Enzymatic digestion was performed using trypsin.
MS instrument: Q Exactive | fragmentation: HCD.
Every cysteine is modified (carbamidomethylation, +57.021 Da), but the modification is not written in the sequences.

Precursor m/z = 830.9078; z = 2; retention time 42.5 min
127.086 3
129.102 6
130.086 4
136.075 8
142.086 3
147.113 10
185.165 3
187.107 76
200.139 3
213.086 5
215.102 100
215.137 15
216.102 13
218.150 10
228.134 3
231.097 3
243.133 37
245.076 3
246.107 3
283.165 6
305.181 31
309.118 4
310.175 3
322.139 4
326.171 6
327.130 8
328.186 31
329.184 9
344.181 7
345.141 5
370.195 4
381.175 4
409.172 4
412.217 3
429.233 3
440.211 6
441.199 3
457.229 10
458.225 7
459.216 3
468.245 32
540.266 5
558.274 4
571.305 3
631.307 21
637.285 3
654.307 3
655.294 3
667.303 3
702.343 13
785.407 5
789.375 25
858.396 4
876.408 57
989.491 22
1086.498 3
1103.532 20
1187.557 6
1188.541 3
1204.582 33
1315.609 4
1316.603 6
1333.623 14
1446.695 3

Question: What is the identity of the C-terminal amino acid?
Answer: Lysine, symbol K.

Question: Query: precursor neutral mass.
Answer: Taking the proton mass 1.00728 off the m/z and then multiplying by 2 gives 1659.801 Da.

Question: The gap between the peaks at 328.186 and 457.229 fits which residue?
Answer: Spacing 129.043 -> glutamate (E), residue mass 129.043.

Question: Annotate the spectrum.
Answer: y1 147.113, y2 218.150, y3 305.181, y4 468.245, y5 631.307, y6 702.343, y7 789.375, y8 876.408, y9 989.491, y10 1103.532, y11 1204.582, y12 1333.623, b2 215.102, b3 328.186, b4 457.229, b5 558.274, b7 785.407, y1-H2O 129.102, y1-NH3 130.086, y2-H2O 200.139, y8-H2O 858.396, y10-NH3 1086.498, y11-NH3 1187.557, y12-H2O 1315.609, y12-NH3 1316.603, b3-H2O 310.175, b5-H2O 540.266, b6-H2O 654.307, b6-NH3 655.294, a2 187.107, a4 429.233, ET-H2O internal 213.086, LE-CO internal 215.137, NL internal 228.134, ET internal 231.097, LE internal 243.133, SSA internal 246.107, SAY internal 322.139, LET-H2O internal 326.171, ETN-H2O internal 327.130, LET internal 344.181, ETN internal 345.141, SSAY internal 409.172, LETN internal 458.225, immonium Y 136.075

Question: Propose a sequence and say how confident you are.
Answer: DVLETNLSSAYYSAK
Match confidence: very strong
Alternative assignments: none